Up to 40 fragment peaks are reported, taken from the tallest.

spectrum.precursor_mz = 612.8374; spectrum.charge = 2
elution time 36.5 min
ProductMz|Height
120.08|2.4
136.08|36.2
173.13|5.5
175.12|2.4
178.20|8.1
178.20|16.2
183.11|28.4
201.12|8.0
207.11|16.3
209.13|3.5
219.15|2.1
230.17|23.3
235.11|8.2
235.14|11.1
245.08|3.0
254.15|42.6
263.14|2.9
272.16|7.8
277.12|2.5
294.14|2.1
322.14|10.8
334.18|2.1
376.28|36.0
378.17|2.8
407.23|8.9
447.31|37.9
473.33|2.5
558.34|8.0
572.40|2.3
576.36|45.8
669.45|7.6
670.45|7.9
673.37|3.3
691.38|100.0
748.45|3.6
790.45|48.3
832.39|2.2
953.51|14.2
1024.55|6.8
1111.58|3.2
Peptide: LSAYVDEAK(+229.16) (very strong)
Formula: C52[13C]4H90N11[15N]O18; Theoretical neutral mass: 1223.6601 Da; Intensity explained: 87%; Bonds covered: 8 of 8; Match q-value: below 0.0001; Protein: APOBEC1 complementation factor (A1cf, Q5YD48); Location: 503-511; Observed mass: 1223.660 Da; Order taken from the database: none
Identified fragments: y1 (376.28), y2 (447.31), y3 (576.36), y4 (691.38), y5 (790.45), y6 (953.51), y7 (1024.55), y8 (1111.58), b2 (201.12), b3 (272.16), y3-H2O (558.34), y4-H2O (673.37), b2-H2O (183.11), b3-H2O (254.15), a2 (173.13), int. AY-CO (207.11), int. AY (235.11), int. YV-CO (235.14), int. DE (245.08), int. YV (263.14), int. SAY (322.14), int. AYV (334.18), int. YVD (378.17), imm(Y) (136.08), tag ion (230.17)

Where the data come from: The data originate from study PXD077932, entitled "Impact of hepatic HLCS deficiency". The sample analysed here came from Mus musculus. Recorded for this sample: run type: fraction series; material: liver; genotype: Hlcs floxed; time: 24 h fasted; tmt mix: eGFP-injected control and iCre-injected Hlcs liver knockout; fraction: 12. Proteins were subjected to digestion with trypsin. Spectra were acquired by HCD fragmentation; the instrument was Orbitrap Fusion Lumos.